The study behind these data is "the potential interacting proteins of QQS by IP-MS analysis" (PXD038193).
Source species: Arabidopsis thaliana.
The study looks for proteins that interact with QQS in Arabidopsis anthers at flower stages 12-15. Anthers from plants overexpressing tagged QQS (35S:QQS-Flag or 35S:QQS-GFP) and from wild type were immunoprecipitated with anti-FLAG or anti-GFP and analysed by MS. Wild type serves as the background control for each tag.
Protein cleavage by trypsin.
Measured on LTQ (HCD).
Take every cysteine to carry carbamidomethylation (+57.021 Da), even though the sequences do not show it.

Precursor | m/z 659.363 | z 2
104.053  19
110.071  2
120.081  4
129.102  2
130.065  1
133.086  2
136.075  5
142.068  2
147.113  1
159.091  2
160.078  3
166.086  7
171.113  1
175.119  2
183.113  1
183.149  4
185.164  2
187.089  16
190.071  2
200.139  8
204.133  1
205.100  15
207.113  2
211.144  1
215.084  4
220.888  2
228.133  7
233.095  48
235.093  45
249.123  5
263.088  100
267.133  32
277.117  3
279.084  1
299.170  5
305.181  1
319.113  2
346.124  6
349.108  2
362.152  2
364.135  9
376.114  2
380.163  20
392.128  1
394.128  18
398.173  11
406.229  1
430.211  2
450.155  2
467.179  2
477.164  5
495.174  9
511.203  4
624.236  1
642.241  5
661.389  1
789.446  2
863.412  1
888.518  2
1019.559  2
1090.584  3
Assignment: NLAMVQALATTGK, probable, 90%
Mods: none
Molecular formula: C56H100N16O18S
From protein: Dolichyl-diphosphooligosaccharide--protein glycosyltransferase subunit 1B (OST1B, Q9ZUA0)
Location: 73-85
Organism: Arabidopsis thaliana
Neutral mass: 1316.711 Da
Order not fixed by the main ion series: N1-L2, A7-A9
Ion assignments: 104.053 is imm(M), 129.102 is y1-H2O, 147.113 is y1, 200.139 is a2, 204.133 is y2, 228.133 is b2, 299.170 is b3, 305.181 is y3, 406.229 is y4, 430.211 is b4, 661.389 is y7, 789.446 is y8, 888.518 is y9, 1019.559 is y10, 1090.584 is y11